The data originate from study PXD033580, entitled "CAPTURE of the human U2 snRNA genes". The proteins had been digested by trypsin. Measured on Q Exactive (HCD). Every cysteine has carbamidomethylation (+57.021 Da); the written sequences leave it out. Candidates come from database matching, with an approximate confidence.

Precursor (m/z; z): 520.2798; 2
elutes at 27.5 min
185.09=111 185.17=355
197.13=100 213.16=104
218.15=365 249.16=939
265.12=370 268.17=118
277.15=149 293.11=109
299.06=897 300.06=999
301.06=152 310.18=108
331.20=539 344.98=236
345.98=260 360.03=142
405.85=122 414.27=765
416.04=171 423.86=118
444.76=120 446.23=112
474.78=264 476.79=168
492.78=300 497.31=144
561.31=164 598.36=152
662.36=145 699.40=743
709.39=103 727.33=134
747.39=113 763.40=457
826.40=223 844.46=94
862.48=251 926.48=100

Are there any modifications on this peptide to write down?
Yes, the peptide has oxidation on M5.

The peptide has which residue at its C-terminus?
K (lysine).

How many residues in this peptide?
The peptide is 9 residues long.

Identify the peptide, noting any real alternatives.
{"LYTTM(+15.99)PVAK": 0.99}

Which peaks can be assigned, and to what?
218.15: y2
414.27: y4
561.31: y5
662.36: y6
763.40: y7
277.15: b2
497.31: y5-CH4SO
598.36: y6-CH4SO
699.40: y7-CH4SO
249.16: a2
268.17: PVA internal

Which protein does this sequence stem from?
Eukaryotic translation initiation factor 3 subunit L (EIF3L, Q9Y262), residues 466 to 474.

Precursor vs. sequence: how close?
Error +3.0 ppm vs. calculated m/z 520.2783.

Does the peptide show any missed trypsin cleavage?
It has none.